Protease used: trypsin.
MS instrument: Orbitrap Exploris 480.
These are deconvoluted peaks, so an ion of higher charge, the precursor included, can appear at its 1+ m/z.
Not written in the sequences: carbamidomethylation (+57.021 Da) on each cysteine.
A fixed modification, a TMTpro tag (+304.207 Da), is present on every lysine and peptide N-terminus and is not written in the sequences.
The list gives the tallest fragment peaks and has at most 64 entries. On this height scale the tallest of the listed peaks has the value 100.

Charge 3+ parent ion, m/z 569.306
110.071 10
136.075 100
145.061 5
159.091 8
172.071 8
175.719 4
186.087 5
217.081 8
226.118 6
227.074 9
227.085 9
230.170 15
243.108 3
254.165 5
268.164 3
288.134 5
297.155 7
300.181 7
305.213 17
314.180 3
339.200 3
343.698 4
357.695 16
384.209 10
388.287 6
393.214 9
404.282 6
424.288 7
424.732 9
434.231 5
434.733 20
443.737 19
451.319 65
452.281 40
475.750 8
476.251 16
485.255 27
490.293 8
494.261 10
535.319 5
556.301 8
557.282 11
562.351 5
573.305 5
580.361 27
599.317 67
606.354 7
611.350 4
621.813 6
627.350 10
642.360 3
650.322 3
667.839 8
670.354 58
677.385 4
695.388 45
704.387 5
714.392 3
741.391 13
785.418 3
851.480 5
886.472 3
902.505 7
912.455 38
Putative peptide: FM(+15.99)AANGVDEK
Estimated confidence: firm
Could also be: nothing close
Elemental formula: C62[13C]14H122N14[15N]4O23S
Matched intensity: 48%
Cleavages seen: 9 of 9
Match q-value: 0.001
Observed mass: 1704.896 Da
Residues the ladder does not order: none
Peak identities: [(451.319, "y1+"), (580.361, "y2+"), (695.388, "y3+"), (851.480, "y5+"), (452.281, "b1+"), (599.317, "b2+"), (670.354, "b3+"), (741.391, "b4+"), (912.455, "b6+"), (562.351, "y2-H2O+"), (535.319, "b2-CH4SO+"), (606.354, "b3-CH4SO+"), (424.288, "a1+"), (642.360, "a3+"), (172.071, "internal-NG"), (186.087, "internal-AN"), (243.108, "internal-ANG"), (305.213, "whole tag")]